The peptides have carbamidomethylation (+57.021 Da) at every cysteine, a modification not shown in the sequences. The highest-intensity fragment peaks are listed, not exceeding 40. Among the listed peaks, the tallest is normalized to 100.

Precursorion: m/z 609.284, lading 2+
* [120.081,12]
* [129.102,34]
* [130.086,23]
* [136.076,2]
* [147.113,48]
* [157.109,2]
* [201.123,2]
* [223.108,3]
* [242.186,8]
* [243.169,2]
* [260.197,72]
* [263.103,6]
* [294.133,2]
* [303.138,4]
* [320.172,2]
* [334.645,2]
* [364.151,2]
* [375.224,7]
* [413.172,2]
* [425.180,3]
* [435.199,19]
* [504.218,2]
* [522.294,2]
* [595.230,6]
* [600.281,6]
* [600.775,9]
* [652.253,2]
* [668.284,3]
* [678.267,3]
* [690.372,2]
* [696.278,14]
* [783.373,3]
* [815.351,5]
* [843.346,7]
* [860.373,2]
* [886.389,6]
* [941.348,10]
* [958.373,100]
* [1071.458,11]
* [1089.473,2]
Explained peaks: [(120.081, "Imm-F"), (129.102, "y1-H2O"), (130.086, "y1-NH3"), (136.076, "Imm-Y"), (147.113, "y1"), (242.186, "y2-H2O"), (243.169, "y2-NH3"), (260.197, "y2"), (263.103, "int(FD)"), (320.172, "b2"), (364.151, "int(TFD)"), (375.224, "y3"), (413.172, "b6-H2O++"), (435.199, "b3"), (522.294, "y4"), (595.230, "b4"), (600.281, "prec-H2O++"), (600.775, "prec-NH3++"), (668.284, "a5"), (678.267, "b5-H2O"), (696.278, "b5"), (783.373, "y6"), (815.351, "a6"), (843.346, "b6"), (941.348, "b7-NH3"), (958.373, "b7"), (1071.458, "b8")]
Candidate: RYDCTFDLK
Confidence: high
Modifications: only the fixed ones | Theoretical neutral mass: 1216.5547 Da | Measured neutral mass: 1216.553 Da

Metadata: Experimental condition: run type: standard. These are HCD spectra. Origin: chemical peptide synthesis.